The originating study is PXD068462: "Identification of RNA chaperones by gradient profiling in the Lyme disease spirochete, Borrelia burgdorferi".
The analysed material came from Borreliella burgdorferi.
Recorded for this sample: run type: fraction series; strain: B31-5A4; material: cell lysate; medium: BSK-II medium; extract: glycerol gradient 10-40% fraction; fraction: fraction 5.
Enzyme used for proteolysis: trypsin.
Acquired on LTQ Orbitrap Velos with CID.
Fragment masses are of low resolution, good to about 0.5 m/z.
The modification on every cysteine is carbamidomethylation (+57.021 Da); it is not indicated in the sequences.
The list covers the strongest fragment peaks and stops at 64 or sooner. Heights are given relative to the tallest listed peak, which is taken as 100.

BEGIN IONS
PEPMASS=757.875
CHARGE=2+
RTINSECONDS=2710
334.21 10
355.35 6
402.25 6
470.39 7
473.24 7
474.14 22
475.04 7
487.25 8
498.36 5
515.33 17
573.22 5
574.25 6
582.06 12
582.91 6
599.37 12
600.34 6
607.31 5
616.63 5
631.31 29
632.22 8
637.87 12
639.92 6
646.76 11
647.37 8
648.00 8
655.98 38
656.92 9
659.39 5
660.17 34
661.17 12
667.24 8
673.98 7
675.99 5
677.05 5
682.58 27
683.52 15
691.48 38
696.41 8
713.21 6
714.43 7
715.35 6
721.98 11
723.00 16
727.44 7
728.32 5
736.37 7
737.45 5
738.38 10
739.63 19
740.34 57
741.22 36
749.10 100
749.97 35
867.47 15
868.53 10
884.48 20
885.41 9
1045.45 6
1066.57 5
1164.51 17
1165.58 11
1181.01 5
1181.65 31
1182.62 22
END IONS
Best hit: QIIDSRGNPTVEAD (99%)
Modifications: none
Molecular formula: C62H103N19O25
Theoretical neutral mass: 1513.7372 Da
Bond coverage: 7 of 13
From protein: Enolase (eno, O51312)
Taxon: Borreliella burgdorferi
Precursor neutral mass: 1513.735 Da
Cleavage: one end was not made by the enzyme
Residues the ladder does not order: Q1-I3, S5-R6, G7-N8, P9-V11
Peak assignments:
- y_3, 334.21
- y_6, 631.31
- y_10, 1045.45
- b_3, 355.35
- b_4, 470.39
- b_6, 713.21
- b_8, 884.48
- b_11, 1181.65
- b_12++, 655.98
- b_13++, 691.48
- y_7-H2O, 727.44
- b_6-NH3, 696.41
- b_8-NH3, 867.47
- b_11-NH3, 1164.51
- p-H2O++, 749.10
- y_6 iso1, 632.22
- b_8-NH3 iso1, 868.53
- b_8 iso1, 885.41
- b_11-NH3 iso1, 1165.58
- b_11 iso1, 1182.62